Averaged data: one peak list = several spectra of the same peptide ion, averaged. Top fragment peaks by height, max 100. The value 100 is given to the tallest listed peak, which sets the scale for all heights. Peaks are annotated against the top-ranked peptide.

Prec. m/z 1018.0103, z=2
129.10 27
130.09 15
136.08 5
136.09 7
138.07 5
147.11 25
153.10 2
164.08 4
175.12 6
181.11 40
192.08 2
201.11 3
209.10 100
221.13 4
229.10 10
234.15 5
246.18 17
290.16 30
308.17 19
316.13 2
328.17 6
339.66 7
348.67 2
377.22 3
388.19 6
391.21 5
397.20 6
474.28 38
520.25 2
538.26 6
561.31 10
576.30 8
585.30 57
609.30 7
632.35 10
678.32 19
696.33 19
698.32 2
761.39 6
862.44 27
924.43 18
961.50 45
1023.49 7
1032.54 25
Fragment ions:
- y1 +K, 147.11
- y2 +V, 246.18
- y3 +M, 377.22
- y4 +P, 474.28
- y5 +S, 561.31
- y6 +A, 632.35
- y7 +E, 761.39
- y8 +T, 862.44
- y9 +V, 961.50
- y10 +A, 1032.54
- y11++ +H, 585.30
- y1-H2O, 129.10
- y1-NH3, 130.09
- y11-H2O++, 576.30
- b3-H2O, 316.13
- int HA-CO, 181.11
- int PM-CO, 201.11
- int HA, 209.10
- int PM, 229.10
- int HAV, 308.17
- int PMV, 328.17
Interpretation: SM[Oxidation]VM[Oxidation]RTKHAVTEASPMVK
Certainty: highly likely
Modified residues: oxidation on M2 and oxidation on M4 | Formula: C84H147N25O27S3 | Calculated mass: 2034.0060 Da | Share of listed intensity explained: 74% | Bond coverage: 11 of 17 | Source protein: Small ribosomal subunit protein bS6 (rpsF, P02358) | Position in protein: 87-104 | Species: Escherichia coli | Stretches of unproven order: S1-K7

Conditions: Sample species: Escherichia coli. Fragmentation mode: HCD.